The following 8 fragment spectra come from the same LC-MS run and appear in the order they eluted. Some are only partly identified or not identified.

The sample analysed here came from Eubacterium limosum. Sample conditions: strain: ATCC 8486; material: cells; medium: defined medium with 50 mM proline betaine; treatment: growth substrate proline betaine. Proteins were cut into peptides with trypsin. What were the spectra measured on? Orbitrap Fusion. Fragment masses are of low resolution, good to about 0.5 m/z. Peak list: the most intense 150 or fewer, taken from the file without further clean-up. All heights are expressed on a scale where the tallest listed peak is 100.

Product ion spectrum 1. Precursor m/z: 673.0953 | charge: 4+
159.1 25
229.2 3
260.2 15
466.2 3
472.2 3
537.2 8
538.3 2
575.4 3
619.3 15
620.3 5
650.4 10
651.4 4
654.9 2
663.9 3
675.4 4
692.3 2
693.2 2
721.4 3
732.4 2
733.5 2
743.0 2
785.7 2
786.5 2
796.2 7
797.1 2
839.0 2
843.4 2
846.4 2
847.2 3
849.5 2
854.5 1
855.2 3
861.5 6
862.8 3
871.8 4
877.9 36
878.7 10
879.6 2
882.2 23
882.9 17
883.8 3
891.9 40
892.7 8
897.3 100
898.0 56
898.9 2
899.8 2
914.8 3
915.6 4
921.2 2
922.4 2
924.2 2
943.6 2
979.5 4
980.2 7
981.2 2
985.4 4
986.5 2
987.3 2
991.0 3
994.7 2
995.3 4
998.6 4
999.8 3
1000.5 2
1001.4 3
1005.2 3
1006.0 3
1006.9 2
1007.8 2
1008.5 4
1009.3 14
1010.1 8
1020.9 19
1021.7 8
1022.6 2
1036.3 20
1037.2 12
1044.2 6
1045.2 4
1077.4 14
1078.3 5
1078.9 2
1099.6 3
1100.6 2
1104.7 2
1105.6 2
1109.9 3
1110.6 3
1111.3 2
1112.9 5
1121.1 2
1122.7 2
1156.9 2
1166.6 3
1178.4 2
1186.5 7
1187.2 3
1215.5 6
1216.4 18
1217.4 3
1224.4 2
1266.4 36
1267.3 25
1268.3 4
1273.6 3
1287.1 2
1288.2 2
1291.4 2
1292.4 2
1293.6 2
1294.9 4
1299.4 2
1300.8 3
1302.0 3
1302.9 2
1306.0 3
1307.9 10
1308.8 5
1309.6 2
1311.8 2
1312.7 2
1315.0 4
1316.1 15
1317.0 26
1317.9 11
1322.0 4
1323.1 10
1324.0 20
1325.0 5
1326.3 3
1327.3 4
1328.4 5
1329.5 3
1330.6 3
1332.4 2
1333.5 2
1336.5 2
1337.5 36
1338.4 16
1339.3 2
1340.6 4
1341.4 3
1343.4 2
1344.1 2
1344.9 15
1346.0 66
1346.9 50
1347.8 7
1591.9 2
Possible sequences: no confident match

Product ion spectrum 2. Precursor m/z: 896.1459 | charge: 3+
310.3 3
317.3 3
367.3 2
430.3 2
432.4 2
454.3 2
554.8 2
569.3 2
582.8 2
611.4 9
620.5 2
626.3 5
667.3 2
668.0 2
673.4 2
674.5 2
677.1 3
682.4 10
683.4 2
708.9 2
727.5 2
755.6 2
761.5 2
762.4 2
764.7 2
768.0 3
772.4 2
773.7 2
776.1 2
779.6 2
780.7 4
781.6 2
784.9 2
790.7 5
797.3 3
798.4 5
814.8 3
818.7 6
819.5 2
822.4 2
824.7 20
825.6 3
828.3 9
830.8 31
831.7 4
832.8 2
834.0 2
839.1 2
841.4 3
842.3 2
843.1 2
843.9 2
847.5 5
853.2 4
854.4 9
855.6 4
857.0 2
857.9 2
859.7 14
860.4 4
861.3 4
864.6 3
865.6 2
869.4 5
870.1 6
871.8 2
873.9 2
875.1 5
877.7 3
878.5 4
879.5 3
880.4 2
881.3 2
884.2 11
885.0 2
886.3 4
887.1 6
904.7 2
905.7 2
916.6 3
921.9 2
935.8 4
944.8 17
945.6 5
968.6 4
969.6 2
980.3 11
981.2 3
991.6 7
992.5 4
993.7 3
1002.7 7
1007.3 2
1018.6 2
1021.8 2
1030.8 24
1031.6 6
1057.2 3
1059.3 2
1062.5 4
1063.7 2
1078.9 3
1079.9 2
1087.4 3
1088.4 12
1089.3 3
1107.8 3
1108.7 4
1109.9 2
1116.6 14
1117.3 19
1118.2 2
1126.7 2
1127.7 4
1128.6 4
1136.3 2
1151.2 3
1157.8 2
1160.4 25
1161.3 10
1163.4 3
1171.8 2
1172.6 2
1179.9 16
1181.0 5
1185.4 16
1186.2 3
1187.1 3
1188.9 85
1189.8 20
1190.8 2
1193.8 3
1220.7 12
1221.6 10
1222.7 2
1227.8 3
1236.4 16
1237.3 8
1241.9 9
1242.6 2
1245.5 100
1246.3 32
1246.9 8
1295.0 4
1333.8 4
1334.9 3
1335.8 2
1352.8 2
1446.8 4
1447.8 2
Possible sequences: no reliable match

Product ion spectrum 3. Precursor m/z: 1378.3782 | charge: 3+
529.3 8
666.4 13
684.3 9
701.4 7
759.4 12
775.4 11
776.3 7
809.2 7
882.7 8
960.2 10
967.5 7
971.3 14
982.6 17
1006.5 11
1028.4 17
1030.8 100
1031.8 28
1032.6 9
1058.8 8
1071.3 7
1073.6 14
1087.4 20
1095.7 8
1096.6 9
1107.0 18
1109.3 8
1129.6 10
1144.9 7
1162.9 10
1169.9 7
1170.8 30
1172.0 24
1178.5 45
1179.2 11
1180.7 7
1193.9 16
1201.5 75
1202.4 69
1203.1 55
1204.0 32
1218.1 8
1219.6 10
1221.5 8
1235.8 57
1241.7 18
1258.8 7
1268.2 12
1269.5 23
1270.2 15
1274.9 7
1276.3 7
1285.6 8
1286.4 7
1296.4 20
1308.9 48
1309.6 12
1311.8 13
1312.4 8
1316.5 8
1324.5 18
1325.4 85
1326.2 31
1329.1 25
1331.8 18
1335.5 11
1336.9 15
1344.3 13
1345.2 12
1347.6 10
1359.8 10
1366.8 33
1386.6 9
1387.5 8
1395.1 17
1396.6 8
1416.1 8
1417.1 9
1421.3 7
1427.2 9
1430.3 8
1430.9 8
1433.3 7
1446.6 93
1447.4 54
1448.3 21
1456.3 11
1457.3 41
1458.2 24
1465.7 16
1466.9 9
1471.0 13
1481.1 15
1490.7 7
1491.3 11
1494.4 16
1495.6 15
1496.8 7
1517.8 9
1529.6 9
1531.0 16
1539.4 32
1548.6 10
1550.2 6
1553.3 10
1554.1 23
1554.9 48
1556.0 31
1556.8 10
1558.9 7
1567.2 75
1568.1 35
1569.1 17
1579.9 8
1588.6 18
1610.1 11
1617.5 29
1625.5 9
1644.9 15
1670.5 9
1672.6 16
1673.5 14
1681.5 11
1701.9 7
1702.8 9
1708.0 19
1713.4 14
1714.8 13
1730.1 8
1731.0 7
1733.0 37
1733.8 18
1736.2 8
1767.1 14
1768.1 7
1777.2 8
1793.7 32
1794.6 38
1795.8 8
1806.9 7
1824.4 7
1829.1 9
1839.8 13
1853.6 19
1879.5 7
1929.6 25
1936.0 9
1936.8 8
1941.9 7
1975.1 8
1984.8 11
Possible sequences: no confident match

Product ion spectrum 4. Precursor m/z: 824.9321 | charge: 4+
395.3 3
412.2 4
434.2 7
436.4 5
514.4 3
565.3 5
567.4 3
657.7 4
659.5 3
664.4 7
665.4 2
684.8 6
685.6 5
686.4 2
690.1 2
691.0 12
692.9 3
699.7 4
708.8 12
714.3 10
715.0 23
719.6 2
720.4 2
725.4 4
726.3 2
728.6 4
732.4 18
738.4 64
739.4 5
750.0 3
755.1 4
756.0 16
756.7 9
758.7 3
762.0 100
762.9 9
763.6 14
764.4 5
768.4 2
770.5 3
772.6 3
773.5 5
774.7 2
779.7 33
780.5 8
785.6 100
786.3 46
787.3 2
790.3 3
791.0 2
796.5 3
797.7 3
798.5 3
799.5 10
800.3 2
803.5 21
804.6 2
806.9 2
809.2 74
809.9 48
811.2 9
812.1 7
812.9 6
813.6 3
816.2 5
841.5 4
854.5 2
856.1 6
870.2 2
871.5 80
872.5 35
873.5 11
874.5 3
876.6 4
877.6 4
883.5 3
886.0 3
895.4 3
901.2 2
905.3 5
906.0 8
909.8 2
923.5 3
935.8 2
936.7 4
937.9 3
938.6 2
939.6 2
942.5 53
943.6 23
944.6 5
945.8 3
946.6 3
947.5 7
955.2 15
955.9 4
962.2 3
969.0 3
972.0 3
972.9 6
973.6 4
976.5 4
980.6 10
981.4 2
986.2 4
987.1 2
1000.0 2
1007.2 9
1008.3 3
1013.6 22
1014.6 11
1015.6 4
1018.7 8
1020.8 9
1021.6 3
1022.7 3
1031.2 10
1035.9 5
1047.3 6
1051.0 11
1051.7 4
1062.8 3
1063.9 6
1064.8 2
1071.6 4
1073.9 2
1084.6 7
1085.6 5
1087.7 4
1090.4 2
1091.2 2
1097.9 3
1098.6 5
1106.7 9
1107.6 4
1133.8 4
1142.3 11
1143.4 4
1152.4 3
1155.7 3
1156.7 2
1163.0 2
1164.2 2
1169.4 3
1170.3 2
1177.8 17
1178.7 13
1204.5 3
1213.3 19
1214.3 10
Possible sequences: not identified

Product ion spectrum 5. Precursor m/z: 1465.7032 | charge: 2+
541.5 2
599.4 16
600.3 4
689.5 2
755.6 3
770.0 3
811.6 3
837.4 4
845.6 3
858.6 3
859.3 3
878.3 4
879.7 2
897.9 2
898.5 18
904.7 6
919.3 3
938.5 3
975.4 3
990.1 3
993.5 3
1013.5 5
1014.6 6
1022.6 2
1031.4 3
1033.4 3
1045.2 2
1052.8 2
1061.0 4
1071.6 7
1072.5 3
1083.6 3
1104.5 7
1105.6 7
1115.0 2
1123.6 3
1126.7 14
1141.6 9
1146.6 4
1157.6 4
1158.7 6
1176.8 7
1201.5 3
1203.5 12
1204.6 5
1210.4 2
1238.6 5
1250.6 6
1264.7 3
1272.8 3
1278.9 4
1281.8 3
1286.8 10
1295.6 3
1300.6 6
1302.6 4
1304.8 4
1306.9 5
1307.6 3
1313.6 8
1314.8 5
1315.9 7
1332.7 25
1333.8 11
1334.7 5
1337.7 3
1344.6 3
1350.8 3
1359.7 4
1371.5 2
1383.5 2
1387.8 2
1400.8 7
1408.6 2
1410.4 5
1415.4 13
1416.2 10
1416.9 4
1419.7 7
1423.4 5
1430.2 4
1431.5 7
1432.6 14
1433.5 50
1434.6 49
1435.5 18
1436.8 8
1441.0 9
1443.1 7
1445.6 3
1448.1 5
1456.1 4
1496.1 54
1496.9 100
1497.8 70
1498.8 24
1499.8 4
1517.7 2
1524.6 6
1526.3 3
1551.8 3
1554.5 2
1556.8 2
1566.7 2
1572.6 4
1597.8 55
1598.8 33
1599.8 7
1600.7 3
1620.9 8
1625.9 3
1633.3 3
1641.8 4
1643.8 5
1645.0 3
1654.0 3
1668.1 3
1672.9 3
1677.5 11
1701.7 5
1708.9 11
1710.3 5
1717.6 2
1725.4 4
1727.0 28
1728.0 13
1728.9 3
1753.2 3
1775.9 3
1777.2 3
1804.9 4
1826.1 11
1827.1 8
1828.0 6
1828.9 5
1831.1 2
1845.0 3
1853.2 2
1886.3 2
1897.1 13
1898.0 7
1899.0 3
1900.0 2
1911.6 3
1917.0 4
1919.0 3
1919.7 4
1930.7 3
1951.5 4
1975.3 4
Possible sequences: no reliable match

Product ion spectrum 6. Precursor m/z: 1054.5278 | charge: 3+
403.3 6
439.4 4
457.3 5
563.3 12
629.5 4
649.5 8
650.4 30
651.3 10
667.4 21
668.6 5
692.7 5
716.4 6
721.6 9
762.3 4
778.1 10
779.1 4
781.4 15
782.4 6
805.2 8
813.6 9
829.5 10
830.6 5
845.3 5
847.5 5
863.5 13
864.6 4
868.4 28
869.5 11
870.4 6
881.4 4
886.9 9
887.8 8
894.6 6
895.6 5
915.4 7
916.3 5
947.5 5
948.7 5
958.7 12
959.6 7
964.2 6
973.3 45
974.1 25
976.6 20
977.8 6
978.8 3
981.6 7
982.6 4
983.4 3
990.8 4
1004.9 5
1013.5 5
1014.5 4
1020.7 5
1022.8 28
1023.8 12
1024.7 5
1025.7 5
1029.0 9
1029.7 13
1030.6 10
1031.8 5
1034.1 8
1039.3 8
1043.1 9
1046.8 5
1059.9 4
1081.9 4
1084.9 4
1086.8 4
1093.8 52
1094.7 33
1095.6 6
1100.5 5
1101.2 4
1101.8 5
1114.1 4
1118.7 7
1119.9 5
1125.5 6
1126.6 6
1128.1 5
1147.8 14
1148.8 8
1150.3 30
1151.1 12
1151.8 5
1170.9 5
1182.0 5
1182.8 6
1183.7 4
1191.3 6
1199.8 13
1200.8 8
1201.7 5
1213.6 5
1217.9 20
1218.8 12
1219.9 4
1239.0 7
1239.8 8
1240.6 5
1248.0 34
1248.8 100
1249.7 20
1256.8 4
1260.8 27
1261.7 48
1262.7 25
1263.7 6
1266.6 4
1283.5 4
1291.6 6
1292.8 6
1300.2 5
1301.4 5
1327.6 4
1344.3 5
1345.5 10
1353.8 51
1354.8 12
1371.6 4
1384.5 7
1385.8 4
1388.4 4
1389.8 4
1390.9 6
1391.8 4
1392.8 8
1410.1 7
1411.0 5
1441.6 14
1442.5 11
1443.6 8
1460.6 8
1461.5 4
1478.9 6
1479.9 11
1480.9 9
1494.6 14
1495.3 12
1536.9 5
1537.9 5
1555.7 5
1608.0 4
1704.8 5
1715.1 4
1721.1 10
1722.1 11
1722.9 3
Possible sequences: no confident match

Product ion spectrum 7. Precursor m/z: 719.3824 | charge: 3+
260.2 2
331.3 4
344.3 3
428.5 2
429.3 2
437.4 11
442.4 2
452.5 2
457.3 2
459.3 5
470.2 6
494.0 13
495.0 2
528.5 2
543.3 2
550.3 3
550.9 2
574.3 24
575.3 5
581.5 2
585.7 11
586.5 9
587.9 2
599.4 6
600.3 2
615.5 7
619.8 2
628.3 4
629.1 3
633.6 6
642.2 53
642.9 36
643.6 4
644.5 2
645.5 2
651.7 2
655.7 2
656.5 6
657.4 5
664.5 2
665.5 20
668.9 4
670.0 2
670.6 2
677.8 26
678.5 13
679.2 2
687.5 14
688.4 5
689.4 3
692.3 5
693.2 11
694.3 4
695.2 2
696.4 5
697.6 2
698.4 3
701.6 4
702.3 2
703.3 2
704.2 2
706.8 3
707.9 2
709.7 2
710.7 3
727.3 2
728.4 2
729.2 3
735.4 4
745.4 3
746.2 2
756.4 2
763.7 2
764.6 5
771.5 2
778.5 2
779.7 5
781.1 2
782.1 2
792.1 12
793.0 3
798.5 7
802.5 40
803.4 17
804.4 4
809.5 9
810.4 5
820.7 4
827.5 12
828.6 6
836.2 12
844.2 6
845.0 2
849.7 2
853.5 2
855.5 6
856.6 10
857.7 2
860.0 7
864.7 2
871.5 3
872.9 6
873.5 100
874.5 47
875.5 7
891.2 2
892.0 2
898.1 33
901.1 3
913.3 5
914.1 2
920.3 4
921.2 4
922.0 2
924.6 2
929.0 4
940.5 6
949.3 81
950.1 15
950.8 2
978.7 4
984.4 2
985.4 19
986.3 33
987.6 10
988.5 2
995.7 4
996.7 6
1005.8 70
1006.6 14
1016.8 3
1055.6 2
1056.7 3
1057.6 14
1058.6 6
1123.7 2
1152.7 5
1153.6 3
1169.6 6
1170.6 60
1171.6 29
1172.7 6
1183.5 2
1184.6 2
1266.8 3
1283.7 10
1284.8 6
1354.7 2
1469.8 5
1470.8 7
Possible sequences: no reliable match

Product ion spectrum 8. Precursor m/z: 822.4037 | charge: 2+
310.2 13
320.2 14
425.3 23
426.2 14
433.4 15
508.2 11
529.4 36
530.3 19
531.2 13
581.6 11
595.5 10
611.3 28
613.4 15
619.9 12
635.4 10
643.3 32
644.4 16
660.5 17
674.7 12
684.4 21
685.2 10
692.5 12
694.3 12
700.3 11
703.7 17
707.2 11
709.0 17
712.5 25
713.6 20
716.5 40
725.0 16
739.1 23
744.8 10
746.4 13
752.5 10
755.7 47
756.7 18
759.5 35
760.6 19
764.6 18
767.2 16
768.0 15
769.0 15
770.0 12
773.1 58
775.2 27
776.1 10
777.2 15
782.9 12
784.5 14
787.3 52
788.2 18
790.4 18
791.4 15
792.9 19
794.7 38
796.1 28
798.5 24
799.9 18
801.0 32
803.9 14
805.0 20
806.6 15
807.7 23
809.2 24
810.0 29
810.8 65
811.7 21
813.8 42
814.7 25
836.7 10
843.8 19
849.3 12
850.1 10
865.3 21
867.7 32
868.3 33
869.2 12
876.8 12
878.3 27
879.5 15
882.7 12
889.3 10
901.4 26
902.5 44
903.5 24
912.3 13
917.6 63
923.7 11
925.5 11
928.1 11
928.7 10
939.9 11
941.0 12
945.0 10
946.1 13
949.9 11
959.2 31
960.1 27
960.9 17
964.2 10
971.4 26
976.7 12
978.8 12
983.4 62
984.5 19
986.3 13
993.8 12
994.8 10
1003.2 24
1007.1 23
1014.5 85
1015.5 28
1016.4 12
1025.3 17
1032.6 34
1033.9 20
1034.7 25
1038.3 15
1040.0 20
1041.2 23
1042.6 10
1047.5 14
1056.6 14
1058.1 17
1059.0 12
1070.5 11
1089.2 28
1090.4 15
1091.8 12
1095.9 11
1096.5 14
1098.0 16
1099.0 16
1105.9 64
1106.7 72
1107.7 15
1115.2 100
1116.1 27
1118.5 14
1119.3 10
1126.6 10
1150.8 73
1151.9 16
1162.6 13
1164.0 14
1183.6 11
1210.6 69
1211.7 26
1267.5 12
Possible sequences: none found